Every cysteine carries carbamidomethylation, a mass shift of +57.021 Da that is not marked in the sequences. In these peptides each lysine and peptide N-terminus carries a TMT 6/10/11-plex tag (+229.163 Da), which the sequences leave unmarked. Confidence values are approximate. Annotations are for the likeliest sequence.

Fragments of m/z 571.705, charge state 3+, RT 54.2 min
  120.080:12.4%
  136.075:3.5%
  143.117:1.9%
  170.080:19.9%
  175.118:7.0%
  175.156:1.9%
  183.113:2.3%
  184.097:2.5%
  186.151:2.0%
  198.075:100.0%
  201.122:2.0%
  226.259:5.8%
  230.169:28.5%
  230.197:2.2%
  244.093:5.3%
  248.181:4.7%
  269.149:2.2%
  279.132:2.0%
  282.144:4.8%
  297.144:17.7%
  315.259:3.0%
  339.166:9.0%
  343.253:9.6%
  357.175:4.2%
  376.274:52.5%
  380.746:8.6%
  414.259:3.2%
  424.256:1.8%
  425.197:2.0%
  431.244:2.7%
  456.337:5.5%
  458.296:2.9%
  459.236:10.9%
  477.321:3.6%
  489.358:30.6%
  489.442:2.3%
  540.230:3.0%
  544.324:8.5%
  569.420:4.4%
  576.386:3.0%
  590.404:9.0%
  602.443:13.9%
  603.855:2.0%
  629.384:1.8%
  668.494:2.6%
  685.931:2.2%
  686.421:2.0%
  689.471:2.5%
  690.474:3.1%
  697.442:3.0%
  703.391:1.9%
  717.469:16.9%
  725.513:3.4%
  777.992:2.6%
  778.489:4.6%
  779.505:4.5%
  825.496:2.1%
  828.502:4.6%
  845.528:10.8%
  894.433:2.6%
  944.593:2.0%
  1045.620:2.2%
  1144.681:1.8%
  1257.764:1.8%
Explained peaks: [(175.118, "y1 +R"), (380.746, "y4(2+) +EVK"), (1045.620, "y7 +GID"), (1144.681, "y8 +V"), (1257.764, "y9 +L"), (629.384, "y9(2+)"), (685.931, "y10(2+) +L"), (343.253, "b1 +L"), (456.337, "b2 +L"), (569.420, "b3 +L"), (668.494, "b4 +V"), (725.513, "b5 +G"), (315.259, "a1"), (230.169, "intact tag")]
Best match: LLLVGIDEVKR
Assignment confidence: fairly confident
Other candidates: none found
Matched intensity: 16%; Protein match: AP-4 complex subunit beta-1 (AP4B1, Q9Y6B7); Position in protein: 521-531; Species: Homo sapiens

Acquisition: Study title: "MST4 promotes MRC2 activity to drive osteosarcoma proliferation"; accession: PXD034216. The sample is from Homo sapiens. Experimental condition: strain: SaOS-2; material: osteosarcoma cells; tmt mix: MST4 overexpression and empty vector control, three replicates each. enzyme=trypsin. Acquired on Orbitrap Fusion with HCD.